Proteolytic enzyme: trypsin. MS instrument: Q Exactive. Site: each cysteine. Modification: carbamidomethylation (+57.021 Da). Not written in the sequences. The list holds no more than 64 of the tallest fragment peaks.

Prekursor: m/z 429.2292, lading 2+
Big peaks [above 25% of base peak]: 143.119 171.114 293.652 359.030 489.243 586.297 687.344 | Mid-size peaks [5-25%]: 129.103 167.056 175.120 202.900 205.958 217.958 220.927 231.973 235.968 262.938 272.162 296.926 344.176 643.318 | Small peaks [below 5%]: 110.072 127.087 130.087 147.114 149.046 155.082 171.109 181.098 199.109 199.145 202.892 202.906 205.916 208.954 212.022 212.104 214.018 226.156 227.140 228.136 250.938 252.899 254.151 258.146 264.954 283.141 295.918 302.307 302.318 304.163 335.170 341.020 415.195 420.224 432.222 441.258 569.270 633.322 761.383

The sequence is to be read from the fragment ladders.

The precursor at m/z 429.2292 with charge 2+ has a neutral mass of 856.444 Da.

y ions: C-terminus first, starting mass water plus a proton (19.018):
y1 175.120: +156.102 = R
y2 304.163: +129.043 = E
y3 432.222: +128.059 = Q
y4 489.243: +57.021 = G
y5 586.297: +97.054 = P
y6 687.344: +101.047 = T
Step from the last y ion to MH+: 170.11 = maybe A + V, or G + L/I; order not shown

b ladder (N-terminus first), start = proton (1.007):
b2 171.114: +170.107 = maybe A + V, or G + L/I; order not shown
b3 272.162: +101.048 = T

What the steps support is {170.107}TPGQER; they leave the rest open.

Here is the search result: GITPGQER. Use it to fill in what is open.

Gap 170.107 -> GI (170.106)
The whole peptide comes to 856.440 Da, against 856.444 measured.

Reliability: 99%
Interpreted peaks: y1 at 175.120, y2 at 304.163, y3 at 432.222, y4 at 489.243, y5 at 586.297, y5^2 at 293.652, y6 at 687.344, y6^2 at 344.176, b2 at 171.114, b3 at 272.162, y3-NH3 at 415.195, y5-NH3 at 569.270, y6-H2O^2 at 335.170, b3-H2O at 254.151, a2 at 143.119, parent-H2O^2 at 420.224, int. PG-CO at 127.087, int. PG at 155.082, int. TP-H2O at 181.098, int. TP at 199.109, int. PGQ at 283.141